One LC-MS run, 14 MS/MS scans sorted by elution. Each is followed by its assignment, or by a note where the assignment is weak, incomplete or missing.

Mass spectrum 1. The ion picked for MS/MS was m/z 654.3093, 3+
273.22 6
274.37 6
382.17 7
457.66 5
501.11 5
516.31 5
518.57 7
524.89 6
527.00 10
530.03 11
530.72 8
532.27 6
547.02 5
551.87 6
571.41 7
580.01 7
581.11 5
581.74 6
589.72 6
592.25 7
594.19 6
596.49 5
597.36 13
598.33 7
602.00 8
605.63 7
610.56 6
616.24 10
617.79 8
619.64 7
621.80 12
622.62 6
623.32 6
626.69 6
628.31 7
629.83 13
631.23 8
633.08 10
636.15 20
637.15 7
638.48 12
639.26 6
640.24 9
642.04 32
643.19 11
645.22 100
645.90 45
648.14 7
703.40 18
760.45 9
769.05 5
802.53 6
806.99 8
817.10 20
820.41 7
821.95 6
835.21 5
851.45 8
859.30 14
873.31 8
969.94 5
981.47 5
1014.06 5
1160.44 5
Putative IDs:
1) EAQAE(+57.02)TDKSAAVSNEEPK (40%)
2) (+57.02)-EAQAETDKSAAVSNEEPK (15%)
3) EAQAETDK(+57.02)SAAVSNEEPK (10%)
The peaks do not settle the modification site.
Neutral mass: 1959.906 Da
Marked peaks under the best match: 382.17 b4-H2O; 516.31 y10++; 616.24 y5; 629.83 b12++; 703.40 y6; 817.10 y15++; 859.30 b16++; 873.31 y8

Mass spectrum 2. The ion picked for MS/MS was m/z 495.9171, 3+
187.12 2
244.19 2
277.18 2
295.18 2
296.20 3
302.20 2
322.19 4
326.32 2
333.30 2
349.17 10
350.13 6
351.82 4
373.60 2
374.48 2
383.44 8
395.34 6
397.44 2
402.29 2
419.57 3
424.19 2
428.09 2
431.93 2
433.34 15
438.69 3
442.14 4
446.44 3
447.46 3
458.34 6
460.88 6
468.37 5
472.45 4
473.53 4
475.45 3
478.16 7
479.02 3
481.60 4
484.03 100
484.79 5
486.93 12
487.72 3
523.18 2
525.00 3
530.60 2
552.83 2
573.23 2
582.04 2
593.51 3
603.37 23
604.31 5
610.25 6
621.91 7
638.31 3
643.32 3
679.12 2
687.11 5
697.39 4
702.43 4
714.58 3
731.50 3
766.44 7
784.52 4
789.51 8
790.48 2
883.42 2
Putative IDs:
1) (+57.02)-KFNYSSVMEVPK (45%)
2) K(+57.02)FNYSSVMEVPK (25%)
The peaks do not settle the modification site.
Neutral mass: 1484.729 Da
Marked peaks under the best match: 244.19 y2; 349.17 b5++; 351.82 y6++; 395.34 y7++; 433.34 b7-H2O++; 472.45 y4; 603.37 y5; 604.31 y5 isotope; 610.25 b4; 697.39 b5; 702.43 y6; 784.52 b6; 789.51 y7; 790.48 y7 isotope; 883.42 b7

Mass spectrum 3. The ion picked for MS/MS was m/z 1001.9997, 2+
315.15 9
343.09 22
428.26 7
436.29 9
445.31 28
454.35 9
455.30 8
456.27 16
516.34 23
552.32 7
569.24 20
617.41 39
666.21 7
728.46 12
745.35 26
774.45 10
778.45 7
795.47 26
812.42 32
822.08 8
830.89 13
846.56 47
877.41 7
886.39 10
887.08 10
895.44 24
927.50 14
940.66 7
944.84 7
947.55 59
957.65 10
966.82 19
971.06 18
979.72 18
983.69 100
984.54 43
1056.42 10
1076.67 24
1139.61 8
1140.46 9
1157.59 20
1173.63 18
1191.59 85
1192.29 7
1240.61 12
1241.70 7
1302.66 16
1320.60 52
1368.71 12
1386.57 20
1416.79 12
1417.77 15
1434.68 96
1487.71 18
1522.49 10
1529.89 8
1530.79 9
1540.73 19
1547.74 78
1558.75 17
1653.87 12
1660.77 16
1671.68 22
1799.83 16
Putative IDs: none found
Neutral mass: 2001.985 Da

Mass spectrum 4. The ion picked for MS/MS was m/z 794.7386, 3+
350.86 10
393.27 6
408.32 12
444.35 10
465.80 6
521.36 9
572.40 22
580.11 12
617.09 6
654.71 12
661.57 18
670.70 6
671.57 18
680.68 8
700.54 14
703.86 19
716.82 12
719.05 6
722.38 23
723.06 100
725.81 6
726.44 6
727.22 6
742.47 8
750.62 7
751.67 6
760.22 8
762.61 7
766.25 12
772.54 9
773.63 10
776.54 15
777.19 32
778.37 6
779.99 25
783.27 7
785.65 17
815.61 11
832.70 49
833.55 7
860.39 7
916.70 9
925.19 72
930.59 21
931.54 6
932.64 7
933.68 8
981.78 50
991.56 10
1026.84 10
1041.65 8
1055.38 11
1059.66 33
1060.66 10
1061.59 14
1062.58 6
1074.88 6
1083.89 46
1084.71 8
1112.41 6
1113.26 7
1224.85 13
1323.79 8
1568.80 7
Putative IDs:
1) SEGFIK(+57.02)NVEYVEDDKQGVLR (70%)
Neutral mass: 2381.194 Da
Marked peaks: 350.86 y6++; 393.27 a4; 408.32 y7++ or b7-H2O++; 444.35 y4; 465.80 y8++; 572.40 y5; 580.11 y10++; 617.09 y15+++; 654.71 y16+++; 661.57 y11++; 700.54 y6; 703.86 y17+++; 723.06 y18+++; 725.81 y12++; 815.61 y7; 832.70 y14++; 925.19 y15++; 930.59 y8; 931.54 y8 isotope; 932.64 b8; 981.78 y16++; 1041.65 y9-H2O; 1055.38 y17++; 1059.66 y9; 1060.66 y9 isotope; 1061.59 b9; 1062.58 b9 isotope; 1083.89 y18++; 1323.79 b11

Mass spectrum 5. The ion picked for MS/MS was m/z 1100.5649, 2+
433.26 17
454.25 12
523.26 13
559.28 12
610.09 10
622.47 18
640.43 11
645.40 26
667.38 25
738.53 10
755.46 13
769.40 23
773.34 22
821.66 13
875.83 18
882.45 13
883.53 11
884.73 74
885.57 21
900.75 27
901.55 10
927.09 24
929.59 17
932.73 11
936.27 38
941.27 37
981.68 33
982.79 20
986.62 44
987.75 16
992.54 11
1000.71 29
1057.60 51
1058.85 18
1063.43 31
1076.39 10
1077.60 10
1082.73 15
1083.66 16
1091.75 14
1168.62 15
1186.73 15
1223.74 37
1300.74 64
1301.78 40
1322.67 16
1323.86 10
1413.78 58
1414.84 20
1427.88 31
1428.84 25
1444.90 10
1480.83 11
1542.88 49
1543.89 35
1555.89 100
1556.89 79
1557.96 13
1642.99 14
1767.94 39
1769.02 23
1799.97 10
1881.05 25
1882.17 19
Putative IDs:
1) SIEAGTVEINEAGRKPDLPFG (99%)
Bonds covered: 16 of 20; Protein's organism: Staphylococcus aureus; Neutral mass: 2199.115 Da; Order not fixed by the main ion series: S1-I2, G5-T6, P16-D17, P19-F20
Marked peaks: 433.26 y4; 559.28 b6; 640.43 b7-H2O; 645.40 y6; 755.46 y7-H2O; 769.40 b8-H2O; 773.34 y7; 821.66 y15++; 882.45 b9-H2O; 884.73 b17++; 900.75 y17++; 927.09 y18-H2O++; 929.59 y8; 936.27 y18++; 941.27 b18++; 986.62 y9; 987.75 y9 isotope; 1000.71 y19++; 1057.60 y10; 1063.43 b20++; 1091.75 precursor-H2O++; 1168.62 y11-H2O; 1186.73 y11; 1300.74 y12; 1301.78 y12 isotope; 1413.78 y13; 1414.84 y13 isotope; 1427.88 b14; 1428.84 b14 isotope; 1542.88 y14; 1543.89 y14 isotope; 1555.89 b15; 1556.89 b15 isotope; 1767.94 b17; 1769.02 b17 isotope; 1799.97 y17; 1881.05 b18; 1882.17 b18 isotope

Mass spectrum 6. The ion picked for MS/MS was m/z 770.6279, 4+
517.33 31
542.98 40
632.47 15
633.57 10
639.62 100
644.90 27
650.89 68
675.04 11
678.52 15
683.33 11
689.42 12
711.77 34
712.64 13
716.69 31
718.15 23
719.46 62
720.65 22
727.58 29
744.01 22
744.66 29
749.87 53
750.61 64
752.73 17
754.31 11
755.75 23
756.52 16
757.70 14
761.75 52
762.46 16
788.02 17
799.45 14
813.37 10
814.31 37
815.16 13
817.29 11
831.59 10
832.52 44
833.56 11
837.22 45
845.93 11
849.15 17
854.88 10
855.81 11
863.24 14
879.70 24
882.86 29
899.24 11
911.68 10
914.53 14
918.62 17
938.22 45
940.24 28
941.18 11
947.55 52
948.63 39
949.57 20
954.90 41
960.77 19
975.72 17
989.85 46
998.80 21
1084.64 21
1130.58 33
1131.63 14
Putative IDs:
1) SLQDKLENSN(+0.98)GEHTAVATVHDISDTIQR (65%)
2) SLQDKLEN(+0.98)SNGEHTAVATVHDISDTIQR (10%)
3) SLQ(+0.98)DKLENSNGEHTAVATVHDISDTIQR (5%)
The peaks do not settle the modification site.
Neutral mass: 3078.482 Da
Marked peaks under the best match: 517.33 y4; 632.47 y5; 650.89 y18+++; 678.52 y12++; 711.77 b20+++; 719.46 y6; 720.65 y6 isotope; 727.58 b13++; 813.37 b15++; 814.31 y15++; 832.52 y7; 833.56 y7 isotope; 863.24 b16++; 947.55 y8; 948.63 y8 isotope; 975.72 y18++; 998.80 b19++; 1084.64 y9; 1130.58 b10; 1131.63 b10 isotope

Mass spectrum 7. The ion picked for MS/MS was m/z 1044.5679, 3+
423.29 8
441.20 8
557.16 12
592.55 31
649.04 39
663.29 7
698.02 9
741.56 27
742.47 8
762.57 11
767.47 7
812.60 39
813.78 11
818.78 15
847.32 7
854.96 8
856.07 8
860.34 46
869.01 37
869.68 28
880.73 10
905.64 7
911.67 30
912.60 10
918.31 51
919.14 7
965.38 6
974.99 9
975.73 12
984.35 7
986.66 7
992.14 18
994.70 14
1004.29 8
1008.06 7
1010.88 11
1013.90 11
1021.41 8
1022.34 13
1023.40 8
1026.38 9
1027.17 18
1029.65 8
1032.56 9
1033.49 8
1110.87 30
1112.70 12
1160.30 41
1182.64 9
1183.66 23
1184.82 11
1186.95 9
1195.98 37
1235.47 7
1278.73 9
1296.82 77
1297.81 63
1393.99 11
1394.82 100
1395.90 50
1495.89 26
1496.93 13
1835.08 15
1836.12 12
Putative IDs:
1) ALVQIHHGGAQALPELTPDGDVVAPSPISLK with an M+1 precursor (90%)
Bonds covered: 11 of 30; Protein's organism: Staphylococcus aureus; Neutral mass: 3130.682 Da (M+1 peak); Order not fixed by the main ion series: A1-Q11, E15-L16, G20-V22, P25-K31
Marked peaks: 557.16 b11++; 592.55 b12++; 649.04 b13++; 741.56 y7; 742.47 y7 isotope; 812.60 y8; 813.78 y8 isotope; 818.78 b16++; 869.01 b17++; 911.67 y9; 912.60 y9 isotope; 918.31 y18++; 974.99 b19++ or y19++; 994.70 b20-H2O++; 1110.87 b22++; 1112.70 b11; 1160.30 b23++; 1182.64 y12; 1183.66 b12; 1184.82 b12 isotope; 1186.95 b24-H2O++; 1195.98 b24++; 1278.73 b26-H2O++ or b13-H2O; 1296.82 b13; 1297.81 y13; 1393.99 b14; 1394.82 y14; 1395.90 y14 isotope; 1495.89 y15; 1496.93 y15 isotope; 1835.08 y18; 1836.12 y18 isotope

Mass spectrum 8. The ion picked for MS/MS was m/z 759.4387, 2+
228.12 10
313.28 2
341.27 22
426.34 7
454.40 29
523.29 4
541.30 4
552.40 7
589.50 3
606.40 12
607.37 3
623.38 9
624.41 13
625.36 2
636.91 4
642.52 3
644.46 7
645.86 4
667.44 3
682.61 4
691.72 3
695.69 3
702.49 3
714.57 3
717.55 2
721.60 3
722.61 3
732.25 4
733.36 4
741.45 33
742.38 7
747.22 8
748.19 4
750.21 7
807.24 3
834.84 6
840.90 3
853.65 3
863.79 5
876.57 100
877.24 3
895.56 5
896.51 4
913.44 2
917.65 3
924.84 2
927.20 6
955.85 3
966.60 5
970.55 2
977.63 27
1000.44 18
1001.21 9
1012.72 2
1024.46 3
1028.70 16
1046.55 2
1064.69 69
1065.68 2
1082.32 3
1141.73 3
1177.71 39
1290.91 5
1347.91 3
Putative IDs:
1) (+57.02)-LGIISTPGVAYLTR (70%)
Neutral mass: 1516.863 Da
Marked peaks: 228.12 b2; 313.28 a3; 341.27 b3; 426.34 a4; 454.40 b4; 541.30 b5; 552.40 y4; 589.50 y11++; 606.40 y5-NH3; 607.37 y5-NH3 isotope; 623.38 y5; 624.41 b6-H2O; 625.36 b6-H2O isotope; 642.52 b6; 721.60 b7-H2O; 876.57 y8; 895.56 b9; 966.60 b10; 977.63 y9; 1046.55 y10-H2O; 1064.69 y10; 1065.68 y10 isotope; 1177.71 y11; 1290.91 y12; 1347.91 y13

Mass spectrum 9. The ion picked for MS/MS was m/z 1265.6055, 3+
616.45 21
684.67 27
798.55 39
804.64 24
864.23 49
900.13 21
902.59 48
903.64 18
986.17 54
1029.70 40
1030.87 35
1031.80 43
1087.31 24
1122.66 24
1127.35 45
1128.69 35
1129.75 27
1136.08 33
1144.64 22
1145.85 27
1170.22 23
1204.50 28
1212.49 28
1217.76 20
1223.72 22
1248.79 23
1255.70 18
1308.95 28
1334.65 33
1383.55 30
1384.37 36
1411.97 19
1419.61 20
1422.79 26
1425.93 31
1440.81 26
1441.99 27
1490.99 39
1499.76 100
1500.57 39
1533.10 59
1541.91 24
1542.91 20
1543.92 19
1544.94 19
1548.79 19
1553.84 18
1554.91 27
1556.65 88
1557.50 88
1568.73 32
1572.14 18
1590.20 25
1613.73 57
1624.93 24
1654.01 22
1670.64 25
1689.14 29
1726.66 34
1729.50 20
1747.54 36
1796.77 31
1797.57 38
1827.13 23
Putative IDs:
1) KAEQIIDC(+57.02)AVEN(+0.98)GITYFDTADMYDKGINESVVGK (30%)
2) KAEQILDC(+57.02)AVEN(+0.98)GITYFDTADMYDKGINESVVGK (10%)
3) KAEQIIDC(+57.02)AVENGITYFDTADMYDKGIN(+0.98)ESVVGK (10%)
4) KAEQIIDC(+57.02)AVENGITYFDTADMYDKGINESVVGK with an M+1 precursor (5%)
Neutral mass: 3793.795 Da
Marked peaks under the best match: 798.55 b7; 864.23 y16++; 902.59 y9; 903.64 y9 isotope; 1029.70 b9; 1127.35 y20++; 1128.69 b10; 1129.75 b10 isotope; 1145.85 y11; 1212.49 y22++; 1308.95 y12; 1383.55 b24++ or y25++; 1419.61 y26++; 1422.79 y13-NH3; 1554.91 y14; 1556.65 y28++; 1613.73 y29++; 1654.01 b29++; 1726.66 y16; 1796.77 b32++

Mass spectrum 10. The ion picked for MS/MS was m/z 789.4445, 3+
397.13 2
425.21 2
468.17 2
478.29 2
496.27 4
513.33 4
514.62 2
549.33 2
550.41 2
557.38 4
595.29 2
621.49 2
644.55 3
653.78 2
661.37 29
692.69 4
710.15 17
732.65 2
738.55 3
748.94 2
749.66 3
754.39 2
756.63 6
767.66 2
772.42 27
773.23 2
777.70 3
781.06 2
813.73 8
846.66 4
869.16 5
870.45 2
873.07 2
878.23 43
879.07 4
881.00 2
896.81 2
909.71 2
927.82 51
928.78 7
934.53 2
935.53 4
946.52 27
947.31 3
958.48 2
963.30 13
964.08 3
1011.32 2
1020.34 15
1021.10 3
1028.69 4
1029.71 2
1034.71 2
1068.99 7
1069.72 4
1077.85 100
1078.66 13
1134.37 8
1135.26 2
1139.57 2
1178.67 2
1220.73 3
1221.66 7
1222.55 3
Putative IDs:
1) VLDNAVEELELITGQK(+57.02)PLVTK (60%)
2) VLDNAVEELE(+57.02)LITGQKPLVTK (5%)
The peaks do not settle the modification site.
Neutral mass: 2365.312 Da
Marked peaks under the best match: 425.21 b4-NH3; 496.27 b5-NH3; 513.33 b5; 557.38 y5; 692.69 y12++; 813.73 y14++; 878.23 y15++; 927.82 y16++ or y8; 963.30 y17++; 1020.34 y18++; 1028.69 y9; 1029.71 y9 isotope; 1077.85 y19++; 1134.37 y20++

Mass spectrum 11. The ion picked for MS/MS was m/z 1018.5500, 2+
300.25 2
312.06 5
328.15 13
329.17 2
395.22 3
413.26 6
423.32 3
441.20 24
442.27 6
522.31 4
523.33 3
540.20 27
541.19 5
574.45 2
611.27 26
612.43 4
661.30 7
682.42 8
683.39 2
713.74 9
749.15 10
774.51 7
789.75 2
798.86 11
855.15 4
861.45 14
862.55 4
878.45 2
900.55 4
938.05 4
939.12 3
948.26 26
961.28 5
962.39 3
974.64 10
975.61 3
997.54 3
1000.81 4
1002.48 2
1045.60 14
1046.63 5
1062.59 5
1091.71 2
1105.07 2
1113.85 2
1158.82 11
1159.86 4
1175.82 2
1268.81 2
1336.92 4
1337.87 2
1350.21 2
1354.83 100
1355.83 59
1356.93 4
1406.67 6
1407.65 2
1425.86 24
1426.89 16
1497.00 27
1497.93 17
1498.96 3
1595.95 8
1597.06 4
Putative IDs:
1) (+26.02)-DGEIVAAPVLALSLSFDHR (90%)
Bonds covered: 13 of 18; Neutral mass: 2035.085 Da; Order not fixed by the main ion series: G2-E3, P8-V9, F16-R19
Marked peaks: 300.25 a3; 328.15 b3; 413.26 a4; 423.32 b4-H2O; 441.20 b4; 442.27 b4 isotope; 522.31 b5-H2O; 540.20 b5; 541.19 b5 isotope; 574.45 y4; 611.27 b6; 612.43 b6 isotope; 661.30 y5; 682.42 b7; 683.39 b7 isotope; 713.74 y13++; 749.15 y14++; 774.51 y6; 798.86 y15++; 855.15 y16++; 861.45 y7; 862.55 y7 isotope; 878.45 b9; 948.26 y18++; 974.64 y8; 975.61 y8 isotope; 1045.60 y9; 1046.63 y9 isotope; 1062.59 b11; 1158.82 y10; 1159.86 y10 isotope; 1175.82 b12; 1336.92 y12-H2O; 1354.83 y12; 1355.83 y12 isotope; 1425.86 y13; 1426.89 y13 isotope; 1497.00 y14; 1497.93 y14 isotope; 1595.95 y15; 1597.06 y15 isotope

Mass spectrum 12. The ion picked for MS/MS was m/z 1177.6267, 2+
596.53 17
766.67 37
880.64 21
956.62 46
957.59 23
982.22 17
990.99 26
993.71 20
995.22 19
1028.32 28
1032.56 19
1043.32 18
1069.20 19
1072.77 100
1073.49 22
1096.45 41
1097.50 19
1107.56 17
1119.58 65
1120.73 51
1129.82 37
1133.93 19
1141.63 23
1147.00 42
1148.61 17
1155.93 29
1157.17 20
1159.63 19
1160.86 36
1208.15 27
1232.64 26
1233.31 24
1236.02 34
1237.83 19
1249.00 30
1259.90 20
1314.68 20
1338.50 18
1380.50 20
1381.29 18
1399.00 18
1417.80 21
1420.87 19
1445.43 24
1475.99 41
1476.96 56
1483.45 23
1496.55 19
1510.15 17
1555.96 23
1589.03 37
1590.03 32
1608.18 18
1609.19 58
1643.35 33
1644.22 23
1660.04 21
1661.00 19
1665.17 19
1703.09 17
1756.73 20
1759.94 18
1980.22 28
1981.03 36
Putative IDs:
1) (+57.02)-VLINVVNFYENLLNNYKEV (75%)
Neutral mass: 2353.239 Da
Marked peaks: 596.53 b5; 766.67 y6; 956.62 b8; 957.59 b8 isotope; 1043.32 y17++; 1119.58 b9 or b18++; 1236.02 y10; 1249.00 b10; 1399.00 y11; 1475.99 b12; 1589.03 b13; 1590.03 b13 isotope; 1660.04 y13; 1661.00 y13 isotope; 1703.09 b14; 1980.22 b16; 1981.03 b16 isotope

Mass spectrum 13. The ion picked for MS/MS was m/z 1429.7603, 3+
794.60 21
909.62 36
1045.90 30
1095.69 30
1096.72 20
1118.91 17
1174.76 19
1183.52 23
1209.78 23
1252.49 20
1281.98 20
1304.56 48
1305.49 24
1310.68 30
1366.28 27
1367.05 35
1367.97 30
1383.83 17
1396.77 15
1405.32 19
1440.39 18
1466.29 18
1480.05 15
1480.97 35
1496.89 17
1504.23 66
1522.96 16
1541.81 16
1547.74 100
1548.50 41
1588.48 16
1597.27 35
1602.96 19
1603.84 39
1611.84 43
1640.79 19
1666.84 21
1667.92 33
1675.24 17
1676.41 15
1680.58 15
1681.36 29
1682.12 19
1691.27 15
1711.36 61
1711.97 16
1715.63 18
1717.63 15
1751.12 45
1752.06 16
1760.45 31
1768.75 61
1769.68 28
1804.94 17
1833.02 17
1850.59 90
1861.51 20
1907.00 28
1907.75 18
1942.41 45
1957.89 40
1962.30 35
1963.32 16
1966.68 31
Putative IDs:
1) EFQALYDAQQSGLDIQDQ(+0.98)FKPIGTLLSALSVDINPIPIK (20%)
2) EFQALYDAQQSGLDIQ(+0.98)DQFKPIGTLLSALSVDINPIPIK (10%)
3) EFQALYDAQQSGLDIQDQFKPIGTLLSALSVDIN(+0.98)PIPIK (5%)
The peaks do not settle the modification site.
Neutral mass: 4286.259 Da
Marked peaks under the best match: 794.60 y7; 909.62 y8; 1095.69 y10; 1096.72 y10 isotope; 1118.91 y21++; 1183.52 y22++; 1304.56 y24++; 1310.68 a12; 1367.05 y13; 1367.97 y13 isotope; 1480.05 y14; 1504.23 y28++; 1547.74 y29++; 1597.27 b29++; 1611.84 y30++; 1640.79 b30++; 1711.36 y32++; 1751.12 y17; 1752.06 y17 isotope; 1768.75 y33++; 1907.00 y35++; 1942.41 y36++

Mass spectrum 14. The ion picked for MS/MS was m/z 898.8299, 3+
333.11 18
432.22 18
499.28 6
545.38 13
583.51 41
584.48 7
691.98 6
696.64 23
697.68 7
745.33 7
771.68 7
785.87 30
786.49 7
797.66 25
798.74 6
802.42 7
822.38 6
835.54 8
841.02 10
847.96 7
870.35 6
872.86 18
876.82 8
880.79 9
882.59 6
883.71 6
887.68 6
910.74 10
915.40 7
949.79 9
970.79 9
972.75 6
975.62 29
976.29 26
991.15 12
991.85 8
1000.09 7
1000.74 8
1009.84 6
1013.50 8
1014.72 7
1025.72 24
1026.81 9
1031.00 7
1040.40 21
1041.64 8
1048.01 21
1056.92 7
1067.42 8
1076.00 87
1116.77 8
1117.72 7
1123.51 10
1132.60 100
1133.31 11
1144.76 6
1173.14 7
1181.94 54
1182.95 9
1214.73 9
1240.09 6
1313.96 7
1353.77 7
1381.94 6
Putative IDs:
1) (+57.02)-C(+57.02)DVIAEGIVEAVKEVDLTLPLVVR (70%)
2) C(+57.02)D(+57.02)VIAEGIVEAVKEVDLTLPLVVR (5%)
The peaks do not settle the modification site.
Neutral mass: 2693.468 Da
Marked peaks under the best match: 333.11 b2; 432.22 b3; 545.38 b4; 583.51 y5; 584.48 y5 isotope; 696.64 y6; 697.68 y6 isotope; 745.33 b6; 785.87 b14++; 797.66 y7; 798.74 y7 isotope; 802.42 b7; 835.54 b15++; 841.02 y15++; 910.74 y8; 949.79 b17++; 975.62 y18++; 991.15 b18-H2O++; 1000.09 b18++; 1025.72 y9; 1026.81 y9 isotope; 1040.40 y19++; 1056.92 b19++; 1076.00 y20++; 1123.51 y21-H2O++; 1132.60 y21++; 1181.94 y22++; 1214.73 b11; 1381.94 y12

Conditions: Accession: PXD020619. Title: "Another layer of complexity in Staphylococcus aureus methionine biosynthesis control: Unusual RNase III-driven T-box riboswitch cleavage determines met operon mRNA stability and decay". Sample source (organism): Staphylococcus aureus subsp. aureus str. Newman. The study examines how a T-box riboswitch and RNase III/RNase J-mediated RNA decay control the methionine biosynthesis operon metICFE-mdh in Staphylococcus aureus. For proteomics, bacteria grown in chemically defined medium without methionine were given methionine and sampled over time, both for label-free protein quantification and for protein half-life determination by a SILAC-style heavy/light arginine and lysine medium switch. Conditions of this sample: strain: Newman; material: cells; medium: chemically defined medium without methionine; treatment: methionine addition after methionine deprivation; dose: 10 mM methionine; time: 240 min after methionine addition; method: Orbitrap Elite, label-free. Enzyme used for proteolysis: trypsin. Fragmentation: CID. Fragment m/z values are accurate only to about 0.5.